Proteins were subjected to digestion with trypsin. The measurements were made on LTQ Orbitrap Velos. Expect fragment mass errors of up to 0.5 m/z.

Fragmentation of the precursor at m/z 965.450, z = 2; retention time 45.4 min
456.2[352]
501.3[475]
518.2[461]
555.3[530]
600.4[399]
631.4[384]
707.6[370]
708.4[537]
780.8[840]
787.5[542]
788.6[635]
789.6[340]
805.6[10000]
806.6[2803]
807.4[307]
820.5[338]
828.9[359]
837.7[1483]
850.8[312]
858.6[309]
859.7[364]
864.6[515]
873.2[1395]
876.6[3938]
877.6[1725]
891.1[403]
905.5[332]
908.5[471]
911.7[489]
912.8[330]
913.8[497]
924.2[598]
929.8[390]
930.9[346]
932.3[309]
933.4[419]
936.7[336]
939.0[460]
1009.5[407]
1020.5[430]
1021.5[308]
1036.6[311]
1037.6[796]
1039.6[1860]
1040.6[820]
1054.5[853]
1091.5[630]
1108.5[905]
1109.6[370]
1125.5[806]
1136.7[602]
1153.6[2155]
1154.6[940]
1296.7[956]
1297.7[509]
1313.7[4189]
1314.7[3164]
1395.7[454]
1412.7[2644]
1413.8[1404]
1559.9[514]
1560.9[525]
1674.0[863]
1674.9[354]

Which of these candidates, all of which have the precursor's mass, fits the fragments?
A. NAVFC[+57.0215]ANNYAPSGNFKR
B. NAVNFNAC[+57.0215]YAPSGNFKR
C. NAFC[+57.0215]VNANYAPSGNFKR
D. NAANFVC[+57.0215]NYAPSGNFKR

D, i.e. NAANFVC[+57.0215]NYAPSGNFKR. Matched b and y fragment ions: 10 for A, 10 for B, 10 for C and 17 for D.

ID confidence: confident
Identified fragments: y7 (805.6), y11 (1313.7), y8 (876.6), y11 isotope (1314.7), y7 isotope (806.6), y12 (1412.7), y10 (1153.6), y9 (1039.6), y8 isotope (877.6), y14++ (837.7), y12 isotope (1413.8), y15++ (873.2), y11-NH3 (1296.7), y10 isotope (1154.6), b10-NH3 (1108.5), y14 (1674.0), b9 (1054.5), y13++ (780.8), y9 isotope (1040.6), b10 (1125.5), b9-NH3 (1037.6), y7-NH3 (788.6), y10-NH3 (1136.7), y7-H2O (787.5), y6 (708.4), y13 isotope (1560.9), y13 (1559.9), y11-NH3 isotope (1297.7), b5-NH3 (501.3), y16++ (908.5), b5 (518.2), y12-NH3 (1395.7), b6-NH3 (600.4), b10-NH3 isotope (1109.6), y14 isotope (1674.9), y7-NH3 isotope (789.6), b9-H2O (1036.6), y8-H2O (858.6)